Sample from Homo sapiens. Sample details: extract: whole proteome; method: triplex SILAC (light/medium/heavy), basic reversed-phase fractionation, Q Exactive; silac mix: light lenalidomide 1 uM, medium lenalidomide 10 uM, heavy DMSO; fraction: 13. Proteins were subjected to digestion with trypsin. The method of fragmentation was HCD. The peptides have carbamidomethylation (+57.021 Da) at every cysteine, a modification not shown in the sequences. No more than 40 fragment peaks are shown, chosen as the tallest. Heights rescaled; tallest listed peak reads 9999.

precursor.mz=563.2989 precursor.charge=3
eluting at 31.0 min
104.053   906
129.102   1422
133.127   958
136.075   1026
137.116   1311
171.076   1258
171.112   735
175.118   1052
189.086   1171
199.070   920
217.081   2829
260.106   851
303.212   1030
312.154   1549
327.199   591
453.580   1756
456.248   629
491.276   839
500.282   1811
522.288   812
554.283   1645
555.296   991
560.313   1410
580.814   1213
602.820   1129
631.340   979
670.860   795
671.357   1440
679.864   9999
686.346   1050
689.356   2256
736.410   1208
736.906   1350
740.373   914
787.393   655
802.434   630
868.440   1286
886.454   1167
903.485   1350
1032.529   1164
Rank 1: N[Deamidated]TLPTKETIEQEKR
Assignment confidence: firm, 99%
Other candidates: none close
Formula: C71H122N20O27 | Calculated mass: 1686.8788 Da | Mass error: -2.3 ppm | Backbone bonds with an ion: 11 of 13 | Source protein: Thymosin beta-10 (TMSB10, P63313) | Organism: Homo sapiens | Neutral mass: 1686.875 Da | Order not shown by the fragments: N1-T2, Q11-E12
Marked peaks: 175.118 y1, 303.212 y2, 560.313 y4, 689.356 y5, 802.434 y6, 903.485 y7, 1032.529 y8, 580.814 y9++, 631.340 y10++, 679.864 y11++, 453.580 y11+++, 736.410 y12++, 491.276 y12+++, 217.081 b2, 886.454 b8, 670.860 y11-H2O++, 199.070 b2-H2O, 312.154 b3-H2O, 868.440 b8-H2O, 189.086 a2, 327.199 internal-PTK, 736.906 y12++ 13C